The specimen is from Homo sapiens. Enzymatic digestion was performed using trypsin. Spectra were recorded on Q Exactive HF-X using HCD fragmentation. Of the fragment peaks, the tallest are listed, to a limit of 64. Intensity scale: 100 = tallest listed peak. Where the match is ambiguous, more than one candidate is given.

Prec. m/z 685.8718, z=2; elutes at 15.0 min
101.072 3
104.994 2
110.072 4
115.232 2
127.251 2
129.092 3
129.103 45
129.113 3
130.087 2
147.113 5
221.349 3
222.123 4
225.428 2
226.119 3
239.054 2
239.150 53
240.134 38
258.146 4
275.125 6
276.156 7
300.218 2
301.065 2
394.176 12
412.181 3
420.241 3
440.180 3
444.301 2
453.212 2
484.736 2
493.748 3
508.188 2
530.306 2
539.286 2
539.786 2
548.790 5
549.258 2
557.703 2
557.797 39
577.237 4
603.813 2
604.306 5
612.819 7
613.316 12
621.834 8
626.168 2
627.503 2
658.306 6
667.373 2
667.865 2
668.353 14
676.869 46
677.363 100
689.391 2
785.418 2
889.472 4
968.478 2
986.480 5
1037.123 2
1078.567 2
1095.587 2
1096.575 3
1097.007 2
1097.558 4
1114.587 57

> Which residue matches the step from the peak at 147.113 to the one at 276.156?
The interval measures 129.043 and matches glutamate (E), residue mass 129.043.

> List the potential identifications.
QKPQAERKEEK (confidence 0.99)

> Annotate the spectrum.
677.363 [parent-NH3++], 1114.587 [y9], 239.150 [b2-H2O], 676.869 [parent-H2O++], 129.103 [y1-H2O], 557.797 [y9++], 240.134 [b2-NH3], 621.834 [y10++], 612.819 [b10++], 276.156 [y2], 548.790 [y9-H2O++], 604.306 [b10-NH3++], 147.113 [y1], 258.146 [y2-H2O], 889.472 [y7], 1097.558 [y9-NH3], 226.119 [int. PQ], 1096.575 [y9-H2O], 101.072 [a1], 129.113 [immonium R], 689.391 [y5], 539.786 [b9-NH3++], 539.286 [b9-H2O++], 603.813 [b10-H2O++], 1095.587 [b9], 1078.567 [b9-NH3], 130.087 [y1-NH3]

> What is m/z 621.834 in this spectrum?
That peak, m/z 621.834, is y10++: the last 10 residues (KPQAERKEEK), charge 2+.

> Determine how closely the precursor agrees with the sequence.
Calculated m/z 685.8730 implies an error of -1.7 ppm.

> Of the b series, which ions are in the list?
b9 and b10.

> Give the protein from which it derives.
Elongation factor 1-gamma (EEF1G, P26641), residues 242 to 252.